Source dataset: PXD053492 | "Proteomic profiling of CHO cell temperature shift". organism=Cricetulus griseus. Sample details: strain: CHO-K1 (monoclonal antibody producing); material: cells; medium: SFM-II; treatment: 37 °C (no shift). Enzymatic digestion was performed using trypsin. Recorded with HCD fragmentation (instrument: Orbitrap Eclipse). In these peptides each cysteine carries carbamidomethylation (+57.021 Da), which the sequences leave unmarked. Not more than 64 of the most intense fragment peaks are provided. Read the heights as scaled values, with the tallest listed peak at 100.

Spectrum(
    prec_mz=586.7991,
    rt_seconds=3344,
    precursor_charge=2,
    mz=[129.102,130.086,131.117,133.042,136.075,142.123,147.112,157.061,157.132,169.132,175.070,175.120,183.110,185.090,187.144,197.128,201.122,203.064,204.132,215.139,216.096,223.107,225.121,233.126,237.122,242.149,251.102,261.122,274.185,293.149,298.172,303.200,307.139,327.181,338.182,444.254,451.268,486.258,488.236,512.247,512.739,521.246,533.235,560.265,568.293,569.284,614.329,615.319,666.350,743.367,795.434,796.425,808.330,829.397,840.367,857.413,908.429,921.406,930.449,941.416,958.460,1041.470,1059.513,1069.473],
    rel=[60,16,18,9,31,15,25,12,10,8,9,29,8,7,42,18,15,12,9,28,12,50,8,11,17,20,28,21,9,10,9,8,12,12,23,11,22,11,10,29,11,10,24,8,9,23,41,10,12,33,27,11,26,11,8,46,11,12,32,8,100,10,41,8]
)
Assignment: LTTNEYIYR - secure
Elemental formula: C53H81N13O17
Monoisotopic mass: 1171.5873 Da
Matched intensity: 38%
Bonds covered: 8 of 8
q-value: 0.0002
Specificity: one end was not made by the enzyme
Peak assignments: [(136.075, "imm Y"), (175.120, "y1"), (187.144, "a2"), (197.128, "b2-H2O"), (215.139, "b2"), (298.172, "b3-H2O"), (338.182, "y2"), (451.268, "y3"), (521.246, "y8-H2O^2"), (614.329, "y4"), (743.367, "y5"), (857.413, "y6"), (958.460, "y7"), (1059.513, "y8")]